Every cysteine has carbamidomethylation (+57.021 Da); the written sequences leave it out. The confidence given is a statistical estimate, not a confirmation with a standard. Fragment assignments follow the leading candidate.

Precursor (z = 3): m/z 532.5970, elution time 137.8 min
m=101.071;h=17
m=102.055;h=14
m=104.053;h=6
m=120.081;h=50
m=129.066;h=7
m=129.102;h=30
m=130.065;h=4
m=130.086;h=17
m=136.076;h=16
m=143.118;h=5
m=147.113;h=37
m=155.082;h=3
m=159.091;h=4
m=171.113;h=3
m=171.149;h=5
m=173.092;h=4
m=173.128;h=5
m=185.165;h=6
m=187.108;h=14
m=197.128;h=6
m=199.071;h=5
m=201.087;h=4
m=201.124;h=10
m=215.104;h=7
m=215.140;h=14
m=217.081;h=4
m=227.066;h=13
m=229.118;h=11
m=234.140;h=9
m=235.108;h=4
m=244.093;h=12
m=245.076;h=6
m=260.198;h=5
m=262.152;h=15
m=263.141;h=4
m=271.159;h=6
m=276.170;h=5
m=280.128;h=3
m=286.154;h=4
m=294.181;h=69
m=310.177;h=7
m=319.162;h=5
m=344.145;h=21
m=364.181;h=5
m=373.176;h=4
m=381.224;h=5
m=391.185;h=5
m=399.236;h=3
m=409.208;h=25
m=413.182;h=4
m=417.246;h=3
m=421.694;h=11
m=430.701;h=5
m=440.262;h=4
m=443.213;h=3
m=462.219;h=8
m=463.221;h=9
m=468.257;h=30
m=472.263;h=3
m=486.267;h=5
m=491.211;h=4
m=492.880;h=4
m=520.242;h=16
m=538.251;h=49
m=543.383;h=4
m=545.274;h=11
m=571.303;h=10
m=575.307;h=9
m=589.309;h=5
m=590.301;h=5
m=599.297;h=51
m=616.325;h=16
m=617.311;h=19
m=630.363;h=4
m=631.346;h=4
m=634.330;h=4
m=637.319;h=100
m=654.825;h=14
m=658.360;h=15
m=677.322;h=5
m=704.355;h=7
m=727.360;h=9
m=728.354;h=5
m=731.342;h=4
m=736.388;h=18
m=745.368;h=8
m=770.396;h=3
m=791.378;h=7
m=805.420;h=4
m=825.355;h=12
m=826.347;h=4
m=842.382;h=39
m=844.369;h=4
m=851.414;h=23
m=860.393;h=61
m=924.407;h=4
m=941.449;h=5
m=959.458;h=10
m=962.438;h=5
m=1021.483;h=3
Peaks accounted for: [(147.113, "y1 +K"), (294.181, "y2 +F"), (409.208, "y3 +D"), (538.251, "y4 +E"), (637.319, "y5 +V"), (319.162, "y5++"), (736.388, "y6 +V"), (851.414, "y7 +D"), (677.322, "y11++"), (399.236, "b3 +ELR"), (486.267, "b4 +S"), (617.311, "b5 +M"), (745.368, "b6 +Q"), (860.393, "b7 +D"), (430.701, "b7++"), (959.458, "b8 +V"), (129.102, "y1-H2O"), (130.086, "y1-NH3"), (276.170, "y2-H2O"), (520.242, "y4-H2O"), (962.438, "y8-NH3"), (381.224, "b3-H2O"), (468.257, "b4-H2O"), (599.297, "b5-H2O"), (727.360, "b6-H2O"), (364.181, "b6-H2O++"), (842.382, "b7-H2O"), (421.694, "b7-H2O++"), (941.449, "b8-H2O"), (102.055, "a1"), (215.140, "a2"), (589.309, "a5"), (187.108, "int. DV-CO"), (201.124, "int. VE-CO"), (215.104, "int. DV"), (217.081, "int. ED-CO"), (227.066, "int. ED-H2O"), (229.118, "int. VE"), (244.093, "int. QD"), (245.076, "int. ED"), (344.145, "int. VED"), (443.213, "int. DVVE"), (491.211, "int. VEDF"), (101.071, "Imm-Q"), (104.053, "Imm-M"), (120.081, "Imm-F")]
Likeliest peptide: ELRSMQDVVEDFK 0.99
PTMs: none | Chemical formula: C68H110N18O24S | Calculated mass: 1594.7661 Da | Mass error: +1.9 ppm | Share of listed intensity explained: 72% | Bonds covered: 11 of 12 | Protein match: Keratin, type II cytoskeletal 7 (KRT7, P08729) | Location: 165-177 | Neutral mass: 1594.769 Da | Order not shown by the fragments: E1-L2

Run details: Origin (species): Homo sapiens. Conditions of this sample: material: colorectal tissue, microdissected cells (FFPE); clinical group: cancer. Spectra were acquired by HCD fragmentation.